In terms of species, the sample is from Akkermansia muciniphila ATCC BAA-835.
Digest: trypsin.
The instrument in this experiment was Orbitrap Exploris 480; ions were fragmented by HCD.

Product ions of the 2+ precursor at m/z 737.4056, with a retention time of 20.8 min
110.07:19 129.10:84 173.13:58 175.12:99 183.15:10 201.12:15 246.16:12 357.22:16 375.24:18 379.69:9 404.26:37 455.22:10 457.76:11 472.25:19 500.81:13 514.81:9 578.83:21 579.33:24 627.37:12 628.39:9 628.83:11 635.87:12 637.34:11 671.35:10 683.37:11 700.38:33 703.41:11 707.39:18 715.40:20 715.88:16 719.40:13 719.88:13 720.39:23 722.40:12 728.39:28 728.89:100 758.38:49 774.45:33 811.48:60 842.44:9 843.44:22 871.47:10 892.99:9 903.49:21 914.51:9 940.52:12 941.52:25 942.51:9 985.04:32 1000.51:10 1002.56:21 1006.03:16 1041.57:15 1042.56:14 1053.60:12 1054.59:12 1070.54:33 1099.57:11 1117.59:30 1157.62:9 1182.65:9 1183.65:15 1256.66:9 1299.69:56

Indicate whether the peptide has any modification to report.
No, none.

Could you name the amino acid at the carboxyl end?
That is arginine (R).

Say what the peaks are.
[(175.12, "y1 +R"), (404.26, "y3 +TK"), (703.41, "y6 +AVE"), (774.45, "y7 +A"), (903.49, "y8 +E"), (1002.56, "y9 +V"), (1117.59, "y10 +D"), (637.34, "y11^2 +R"), (201.12, "b2 +SI"), (357.22, "b3 +R"), (472.25, "b4 +D"), (842.44, "b8"), (941.52, "b9 +V"), (1070.54, "b10 +E"), (1299.69, "b12 +TK"), (1099.57, "y10-H2O"), (1256.66, "y11-NH3"), (628.83, "y11-NH3^2"), (455.22, "b4-NH3"), (173.13, "a2"), (1042.56, "a10"), (728.39, "p-H2O^2"), (728.89, "p-NH3^2")]

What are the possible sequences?
SIRDVEAAVETKR [99%]

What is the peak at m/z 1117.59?
m/z 1117.59 represents y10, namely the last 10 residues (DVEAAVETKR), charge 1+.

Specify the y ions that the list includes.
y1, y3, y6, y7, y8, y9, y10 and y11.

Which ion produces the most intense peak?
m/z 728.89 is due to p-NH3^2, that is, the whole peptide after loss of ammonia.